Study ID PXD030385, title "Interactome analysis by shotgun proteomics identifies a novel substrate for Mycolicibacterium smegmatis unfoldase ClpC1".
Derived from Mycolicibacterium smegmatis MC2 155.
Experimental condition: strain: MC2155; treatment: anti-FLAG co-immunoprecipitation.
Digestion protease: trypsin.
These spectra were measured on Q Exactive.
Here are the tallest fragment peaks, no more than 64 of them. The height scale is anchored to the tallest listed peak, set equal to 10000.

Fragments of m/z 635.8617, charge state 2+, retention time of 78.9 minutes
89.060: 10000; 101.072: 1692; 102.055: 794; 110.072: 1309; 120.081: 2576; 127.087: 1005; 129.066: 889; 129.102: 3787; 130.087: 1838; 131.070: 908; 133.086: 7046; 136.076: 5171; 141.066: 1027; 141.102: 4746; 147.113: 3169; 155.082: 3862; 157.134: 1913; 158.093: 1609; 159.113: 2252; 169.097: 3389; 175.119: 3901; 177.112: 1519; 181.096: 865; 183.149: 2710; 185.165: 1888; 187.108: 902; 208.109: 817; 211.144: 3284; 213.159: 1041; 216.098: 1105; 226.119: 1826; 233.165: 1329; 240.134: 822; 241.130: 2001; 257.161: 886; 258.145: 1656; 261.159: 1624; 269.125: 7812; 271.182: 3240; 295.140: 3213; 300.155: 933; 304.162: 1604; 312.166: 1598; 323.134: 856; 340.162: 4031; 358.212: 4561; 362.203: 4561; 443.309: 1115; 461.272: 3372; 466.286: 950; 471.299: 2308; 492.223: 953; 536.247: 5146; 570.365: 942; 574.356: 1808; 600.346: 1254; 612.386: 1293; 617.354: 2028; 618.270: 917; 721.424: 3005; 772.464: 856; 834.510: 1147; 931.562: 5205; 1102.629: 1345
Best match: APGNPLFIVSQK
Certainty: 0.99
Not ruled out: -
Modified residues: none
Chemical formula: C59H95N15O16
Calculated monoisotopic mass: 1269.7081 Da
Mass error: +0.6 ppm
Intensity explained: 46%
Bonds covered: 10 of 11
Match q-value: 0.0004
Protein match: Fatty acid synthase (MSMEI_4637, I7GCU8)
Species: Mycolicibacterium smegmatis
Observed mass: 1269.709 Da
Annotation: 101.072 Imm-Q, 120.081 Imm-F, 129.102 y(1)-H2O, 130.087 y(1)-NH3, 141.102 a(2), 147.113 y(1), 169.097 b(2), 208.109 b(3)-H2O, 226.119 b(3), 257.161 y(2)-H2O, 258.145 y(2)-NH3, 269.125 int(PGN), 312.166 a(4), 323.134 b(4)-NH3, 340.162 b(4), 358.212 int(PLF), 362.203 y(3), 461.272 y(4), 466.286 y(8)^2, 471.299 int(PLFI), 570.365 int(PLFIV), 574.356 y(5), 600.346 y(11)^2, 721.424 y(6), 834.510 y(7), 931.562 y(8), 1102.629 y(10)